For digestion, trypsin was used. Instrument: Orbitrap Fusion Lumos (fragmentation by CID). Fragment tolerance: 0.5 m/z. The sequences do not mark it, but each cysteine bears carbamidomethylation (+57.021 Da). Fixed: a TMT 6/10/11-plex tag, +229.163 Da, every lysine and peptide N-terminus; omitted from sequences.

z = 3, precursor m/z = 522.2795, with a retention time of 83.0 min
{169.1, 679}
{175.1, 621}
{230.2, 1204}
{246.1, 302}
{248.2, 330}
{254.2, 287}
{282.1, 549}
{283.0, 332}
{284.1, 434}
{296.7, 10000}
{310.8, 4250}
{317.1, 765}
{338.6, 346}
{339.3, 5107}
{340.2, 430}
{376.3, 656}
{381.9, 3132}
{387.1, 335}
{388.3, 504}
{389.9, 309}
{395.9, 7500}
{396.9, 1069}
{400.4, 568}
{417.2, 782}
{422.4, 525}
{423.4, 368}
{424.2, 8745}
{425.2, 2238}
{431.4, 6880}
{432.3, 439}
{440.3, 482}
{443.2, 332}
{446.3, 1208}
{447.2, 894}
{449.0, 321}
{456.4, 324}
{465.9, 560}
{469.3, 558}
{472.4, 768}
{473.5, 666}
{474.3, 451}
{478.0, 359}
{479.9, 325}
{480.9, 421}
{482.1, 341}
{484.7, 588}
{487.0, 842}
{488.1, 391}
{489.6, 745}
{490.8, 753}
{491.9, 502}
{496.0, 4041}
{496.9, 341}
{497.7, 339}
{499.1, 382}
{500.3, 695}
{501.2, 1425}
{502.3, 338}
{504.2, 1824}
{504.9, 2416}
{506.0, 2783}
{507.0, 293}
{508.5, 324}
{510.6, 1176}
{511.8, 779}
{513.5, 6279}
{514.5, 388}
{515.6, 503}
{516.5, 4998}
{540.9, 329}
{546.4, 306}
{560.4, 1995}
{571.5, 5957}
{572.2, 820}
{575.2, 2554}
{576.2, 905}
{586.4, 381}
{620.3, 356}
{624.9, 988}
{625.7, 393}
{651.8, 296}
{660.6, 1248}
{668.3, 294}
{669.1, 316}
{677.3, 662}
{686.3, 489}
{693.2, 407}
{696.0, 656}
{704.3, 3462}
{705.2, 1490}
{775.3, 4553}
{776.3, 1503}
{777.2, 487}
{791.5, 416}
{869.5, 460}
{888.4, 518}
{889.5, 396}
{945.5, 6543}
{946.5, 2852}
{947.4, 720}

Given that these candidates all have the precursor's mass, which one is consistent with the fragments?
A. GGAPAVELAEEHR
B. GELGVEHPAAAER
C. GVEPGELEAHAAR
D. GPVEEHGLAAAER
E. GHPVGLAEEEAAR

GHPVGLAEEEAAR, option E. The number of matched b and y ions is 5 for A, 8 for B, 9 for C, 4 for D and 24 for E.

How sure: very strong, 99%
Annotation: y1 at 175.1 | y2 at 246.1 | b4(2+) at 310.8 | y3 at 317.1 | b5(2+) at 339.3 | b6(2+) at 395.9 | b2 at 424.2 | b2+i at 425.2 | b7(2+) at 431.4 | y4 at 446.3 | b8-H2O(2+) at 487.0 | b8(2+) at 496.0 | b3-NH3 at 504.2 | precursor-H2O(3+) at 516.5 | b9(2+) at 560.4 | y11(2+) at 571.5 | y5 at 575.2 | y5+i at 576.2 | b4 at 620.3 | b10(2+) at 624.9 | b11(2+) at 660.6 | b5 at 677.3 | y6 at 704.3 | y6+i at 705.2 | y7 at 775.3 | y7+i at 776.3 | y8 at 888.4 | y9 at 945.5 | y9+i at 946.5